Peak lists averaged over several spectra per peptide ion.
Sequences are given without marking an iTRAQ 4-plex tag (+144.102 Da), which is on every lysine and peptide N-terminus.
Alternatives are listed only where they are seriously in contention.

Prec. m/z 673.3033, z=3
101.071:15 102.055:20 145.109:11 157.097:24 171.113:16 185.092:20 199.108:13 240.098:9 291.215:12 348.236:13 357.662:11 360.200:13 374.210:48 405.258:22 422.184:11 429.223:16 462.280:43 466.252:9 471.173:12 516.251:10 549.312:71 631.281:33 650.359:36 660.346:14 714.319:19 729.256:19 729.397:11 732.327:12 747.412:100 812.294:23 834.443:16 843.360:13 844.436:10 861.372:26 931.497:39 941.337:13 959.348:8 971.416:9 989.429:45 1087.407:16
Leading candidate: SQS(+79.97)SDTEQPSPTSGGGK
Reliability: fair, 75%
Alternative assignments: SQSS(+79.97)DTEQPSPTSGGGK (speculative, 15%); S(+79.97)QSSDTEQPSPTSGGGK (speculative, 5%)
Protein: Eukaryotic translation initiation factor 4B (Eif4b, Q8BGD9) | Taxon: Mus musculus
Ion assignments (best match):
101.071  imm(Q)
102.055  imm(E)
145.109  tag ion
157.097  internal PS-CO
171.113  internal PT-CO
185.092  internal PS
199.108  internal PT
291.215  y1+
348.236  y2+
360.200  b2+
374.210  y7++
405.258  y3+
429.223  b3-H3PO4+
462.280  y4+
466.252  y9++
516.251  b4-H3PO4+
549.312  y5+
631.281  b5-H3PO4+
650.359  y6+
729.256  b5+
729.397  y7-H2O+
732.327  b6-H3PO4+
747.412  y7+
812.294  b6-H2O+
834.443  y8+
861.372  b7-H3PO4+
931.497  y9+
941.337  b7-H2O+
959.348  b7+
989.429  b8-H3PO4+
1087.407  b8+

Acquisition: The sample was obtained from Mus musculus. The fragments were produced by HCD.